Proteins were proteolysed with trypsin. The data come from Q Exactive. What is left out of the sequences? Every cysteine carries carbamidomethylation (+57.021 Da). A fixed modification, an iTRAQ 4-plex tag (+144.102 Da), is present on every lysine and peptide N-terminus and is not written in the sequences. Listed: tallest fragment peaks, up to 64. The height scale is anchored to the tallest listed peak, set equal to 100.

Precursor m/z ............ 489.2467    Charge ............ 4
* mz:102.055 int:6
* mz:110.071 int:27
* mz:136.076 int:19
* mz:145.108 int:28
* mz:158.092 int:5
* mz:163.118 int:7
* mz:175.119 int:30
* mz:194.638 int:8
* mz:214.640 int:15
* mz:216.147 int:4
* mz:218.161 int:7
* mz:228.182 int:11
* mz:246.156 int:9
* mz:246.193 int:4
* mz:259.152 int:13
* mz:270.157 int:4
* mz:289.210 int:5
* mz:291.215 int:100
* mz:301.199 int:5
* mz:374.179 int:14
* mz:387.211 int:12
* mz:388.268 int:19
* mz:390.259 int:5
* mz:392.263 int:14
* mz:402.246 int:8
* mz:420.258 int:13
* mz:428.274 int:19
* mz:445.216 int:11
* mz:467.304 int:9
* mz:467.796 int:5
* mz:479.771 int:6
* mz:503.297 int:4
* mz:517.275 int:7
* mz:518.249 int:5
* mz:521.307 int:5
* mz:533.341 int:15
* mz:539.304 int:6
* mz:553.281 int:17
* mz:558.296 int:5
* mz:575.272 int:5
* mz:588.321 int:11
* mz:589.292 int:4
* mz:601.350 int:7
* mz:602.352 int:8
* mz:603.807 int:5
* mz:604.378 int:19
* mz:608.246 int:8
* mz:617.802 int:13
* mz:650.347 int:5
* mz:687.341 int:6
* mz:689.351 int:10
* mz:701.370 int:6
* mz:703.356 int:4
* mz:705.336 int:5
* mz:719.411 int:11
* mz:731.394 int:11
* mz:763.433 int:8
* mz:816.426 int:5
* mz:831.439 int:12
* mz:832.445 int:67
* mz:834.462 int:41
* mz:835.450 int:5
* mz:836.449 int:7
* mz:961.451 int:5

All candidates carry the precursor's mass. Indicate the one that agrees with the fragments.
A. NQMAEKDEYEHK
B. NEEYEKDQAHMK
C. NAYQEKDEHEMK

Option A, NQMAEKDEYEHK. Matched b and y fragment ions: 9 for A, 2 for B and 2 for C.

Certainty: 99%
Labelled peaks: 291.215 = y1, 428.274 = y2, 214.640 = y2²⁺, 259.152 = b1, 387.211 = b2, 518.249 = b3, 589.292 = b4, 553.281 = b7²⁺, 617.802 = b8²⁺, 539.304 = y3-H2O, 270.157 = y3-H2O²⁺, 703.356 = y4-NH3, 517.275 = internal EKD, 102.055 = E immonium, 110.071 = H immonium, 136.076 = Y immonium, 145.108 = cleaved tag